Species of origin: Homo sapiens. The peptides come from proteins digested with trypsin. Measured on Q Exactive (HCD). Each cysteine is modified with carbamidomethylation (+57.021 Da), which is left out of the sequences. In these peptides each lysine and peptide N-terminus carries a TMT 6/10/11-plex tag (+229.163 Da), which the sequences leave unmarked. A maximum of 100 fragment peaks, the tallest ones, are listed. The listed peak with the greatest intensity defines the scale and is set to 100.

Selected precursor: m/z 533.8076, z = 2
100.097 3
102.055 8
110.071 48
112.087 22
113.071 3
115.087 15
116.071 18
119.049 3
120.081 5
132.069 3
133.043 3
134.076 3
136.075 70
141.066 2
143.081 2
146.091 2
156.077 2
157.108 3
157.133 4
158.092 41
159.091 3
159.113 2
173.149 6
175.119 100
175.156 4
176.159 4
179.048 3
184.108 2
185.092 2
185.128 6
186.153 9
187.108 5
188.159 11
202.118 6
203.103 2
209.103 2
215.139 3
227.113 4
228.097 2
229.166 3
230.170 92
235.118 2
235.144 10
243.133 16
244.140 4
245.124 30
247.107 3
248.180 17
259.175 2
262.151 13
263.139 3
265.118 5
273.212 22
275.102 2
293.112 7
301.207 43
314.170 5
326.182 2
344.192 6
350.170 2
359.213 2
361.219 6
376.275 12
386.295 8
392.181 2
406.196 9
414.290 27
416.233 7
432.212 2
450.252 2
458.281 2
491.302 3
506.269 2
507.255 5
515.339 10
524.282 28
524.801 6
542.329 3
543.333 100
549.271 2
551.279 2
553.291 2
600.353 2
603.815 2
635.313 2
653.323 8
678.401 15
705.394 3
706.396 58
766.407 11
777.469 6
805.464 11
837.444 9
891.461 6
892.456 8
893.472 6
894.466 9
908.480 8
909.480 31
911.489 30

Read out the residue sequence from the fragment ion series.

The precursor m/z of 533.8076 at charge 2+ translates to a neutral mass of 1065.601 Da.

y series from the C-terminal end, starting value H2O + H+ (19.018):
y1 175.119: +156.101 = R
y2 262.151: +87.032 = S
y3 361.219: +99.068 = V
y4 524.282: +163.063 = Y
y5 653.323: +129.041 = E
y6 766.407: +113.084 = L/I
The last y ion falls 300.20 short of MH+, which corresponds to A with the terminal +229.16

With a proton (1.007) as the starting point, the b ladder from the N-terminus reads:
b1 301.207: +300.200 = A with the terminal +229.16
b2 414.290: +113.083 = L/I
b3 543.333: +129.043 = E
b4 706.396: +163.063 = Y
b5 805.464: +99.068 = V
From the final b ion to the full peptide (MH+, water subtracted): 243.13 = a gap, perhaps R + S

ALEYVSR matches; calculated mass 1065.602 Da. The masses do not tell L from I, so that choice is not read from the ladders.

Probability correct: 99%
Annotated peaks: y1 (175.12) | y2 (262.15) | y3 (361.22) | y4 (524.28) | y5 (653.32) | y6 (766.41) | b1 (301.21) | b2 (414.29) | b3 (543.33) | b4 (706.40) | b5 (805.46) | y1-H2O (157.11) | y1-NH3 (158.09) | y2-H2O (244.14) | y2-NH3 (245.12) | y3-NH3 (344.19) | y4-H2O (506.27) | y4-NH3 (507.26) | y5-H2O (635.31) | a1 (273.21) | a2 (386.30) | a3 (515.34) | a4 (678.40) | a5 (777.47) | p-H2O^2 (524.80) | int(VS-CO) (159.11) | int(VS) (187.11) | int(LE-CO) (215.14) | int(YV-CO) (235.14) | int(LE) (243.13) | int(YV) (263.14) | int(EY-CO) (265.12) | int(EY-H2O) (275.10) | int(EY) (293.11) | int(YVS) (350.17) | int(EYV) (392.18) | int(LEY) (406.20) | Imm-E (102.06) | Imm-R-NH3 (112.09) | Imm-Y (136.08) | intact tag (230.17)